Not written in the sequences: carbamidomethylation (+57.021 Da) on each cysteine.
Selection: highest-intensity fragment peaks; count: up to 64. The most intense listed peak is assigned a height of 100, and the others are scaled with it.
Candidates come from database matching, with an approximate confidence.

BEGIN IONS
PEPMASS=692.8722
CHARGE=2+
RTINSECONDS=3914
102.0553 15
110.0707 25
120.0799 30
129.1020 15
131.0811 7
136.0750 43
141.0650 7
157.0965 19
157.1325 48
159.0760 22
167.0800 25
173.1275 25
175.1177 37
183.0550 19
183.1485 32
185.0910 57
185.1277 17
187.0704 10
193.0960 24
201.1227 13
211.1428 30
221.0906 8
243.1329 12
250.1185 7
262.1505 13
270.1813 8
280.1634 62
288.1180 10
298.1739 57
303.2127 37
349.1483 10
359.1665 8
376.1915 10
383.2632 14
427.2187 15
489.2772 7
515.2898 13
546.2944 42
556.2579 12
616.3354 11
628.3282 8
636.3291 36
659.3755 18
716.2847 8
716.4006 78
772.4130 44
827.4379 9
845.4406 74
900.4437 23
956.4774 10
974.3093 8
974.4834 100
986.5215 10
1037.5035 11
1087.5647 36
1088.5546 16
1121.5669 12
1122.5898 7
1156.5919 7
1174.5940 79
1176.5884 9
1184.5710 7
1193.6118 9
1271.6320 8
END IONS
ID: LPSIEEGLGINSR [0.99]
Modified residues: none
Molecular formula: C59H101N17O21
Explained intensity: 65%
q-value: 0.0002
From protein: Bifunctional protein GlmU (glmU, A0A0K2GFU2)
Stretches of unproven order: none
Peak annotations:
y9	974.48
y11	1174.59
y7	716.40
y8	845.44
b3-H2O	280.16
b3	298.17
int. PS	185.09
y5	546.29
y1	175.12
y12^2+	636.33
y10	1087.56
a2	183.15
b2	211.14
int. SI-CO	173.13
int. PS-H2O	167.08
int. EG-CO	159.08
int. PS-CO	157.10
y6	659.38
int. PSIE	427.22
imm. E	102.06
int. SI	201.12
y2	262.15
int. PSIEE	556.26
int. IE	243.13
int. EG	187.07
y3	376.19
y9-H2O	956.48
y8-H2O	827.44
y3-NH3	359.17
a3	270.18
y11-H2O	1156.59
y4	489.28

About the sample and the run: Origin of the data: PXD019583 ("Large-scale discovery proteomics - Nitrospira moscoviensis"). Sample species: Nitrospira moscoviensis. Conditions of this sample: run type: fraction series; strain: M-1; genome: NZ_CP011801.1; material: cells; medium: NOB mineral salts medium with nitrite; setting: membrane bioreactor, steady state; extract: soluble protein fraction, high pH reversed-phase fractionated; fraction: high pH fraction 5. Proteins were subjected to digestion with trypsin. Measurements were performed with Q Exactive as the instrument.